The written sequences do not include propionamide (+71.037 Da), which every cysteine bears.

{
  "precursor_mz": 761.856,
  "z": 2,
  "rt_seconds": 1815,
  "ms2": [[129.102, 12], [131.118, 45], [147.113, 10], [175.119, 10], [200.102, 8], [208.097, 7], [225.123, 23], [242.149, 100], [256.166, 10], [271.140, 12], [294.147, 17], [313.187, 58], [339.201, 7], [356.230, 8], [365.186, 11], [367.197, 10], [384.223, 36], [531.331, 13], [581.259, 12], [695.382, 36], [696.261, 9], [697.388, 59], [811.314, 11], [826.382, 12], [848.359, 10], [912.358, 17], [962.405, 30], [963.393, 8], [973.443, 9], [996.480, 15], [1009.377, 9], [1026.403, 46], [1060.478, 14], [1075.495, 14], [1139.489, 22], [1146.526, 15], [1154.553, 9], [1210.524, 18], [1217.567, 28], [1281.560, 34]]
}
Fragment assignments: y1+ = 147.113, y2+ = 294.147, y3+ = 365.186, y5+ = 581.259, y7+ = 811.314, y8+ = 912.358, y9+ = 1026.403, y10+ = 1139.489, y11+ = 1210.524, y12+ = 1281.560, b2+ = 242.149, b3+ = 313.187, b4+ = 384.223, y1-H2O+ = 129.102, y8-CH4SO+ = 848.359, y9-CH4SO+ = 962.405, y9-NH3+ = 1009.377, y10-CH4SO+ = 1075.495, y11-CH4SO+ = 1146.526, y12-CH4SO+ = 1217.567, b2-NH3+ = 225.123, b4-NH3+ = 367.197, a4+ = 356.230, internal-QA = 200.102, internal-AAI = 256.166, internal-QAA = 271.140
Likeliest peptide: LQAAINTDDTDAM(ox)K, almost certain, 99%
PTMs: oxidation on M13
Bond coverage: 10 of 13
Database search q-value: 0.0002

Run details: Recorded for this sample: method: Q Exactive HF. The proteins had been digested by trypsin. Fragmented by HCD.